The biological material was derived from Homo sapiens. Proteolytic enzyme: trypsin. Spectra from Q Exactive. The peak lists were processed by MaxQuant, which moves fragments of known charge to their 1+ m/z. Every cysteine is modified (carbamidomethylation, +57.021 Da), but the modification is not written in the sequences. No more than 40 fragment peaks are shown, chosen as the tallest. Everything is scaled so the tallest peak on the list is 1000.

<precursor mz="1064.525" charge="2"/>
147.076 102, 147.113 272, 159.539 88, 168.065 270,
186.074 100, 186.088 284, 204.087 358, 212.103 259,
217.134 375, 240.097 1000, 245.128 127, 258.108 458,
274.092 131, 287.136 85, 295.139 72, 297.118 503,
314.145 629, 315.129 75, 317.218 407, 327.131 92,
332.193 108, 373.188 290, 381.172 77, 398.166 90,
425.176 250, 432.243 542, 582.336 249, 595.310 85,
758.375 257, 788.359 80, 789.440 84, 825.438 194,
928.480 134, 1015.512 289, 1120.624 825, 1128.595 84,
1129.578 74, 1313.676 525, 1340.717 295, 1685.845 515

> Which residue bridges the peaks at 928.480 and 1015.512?
The gap is 87.032, which matches serine (S), residue mass 87.032.

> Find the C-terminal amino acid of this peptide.
K (lysine).

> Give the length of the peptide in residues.
Residues: 19.

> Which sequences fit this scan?
EQGQPFQGQLSGLYYN[Deamidated]GLK - firm, 99%

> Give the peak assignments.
{"147.113": "y1", "186.088": "internal QG", "217.134": "internal PF-28", "240.097": "b2-18", "245.128": "internal PF", "258.108": "b2", "287.136": "a3", "297.118": "b3-18", "314.145": "internal QGQ", "315.129": "b3", "317.218": "y3", "373.188": "internal QPF", "425.176": "b4-18", "432.243": "y4", "595.310": "y5", "758.375": "y6", "928.480": "y8", "1015.512": "y9", "1128.595": "y10", "1313.676": "y12", "1685.845": "y15"}

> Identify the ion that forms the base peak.
m/z 240.097 is labelled b2-18, which refers to the first 2 residues (EQ), charge 1+ after loss of water.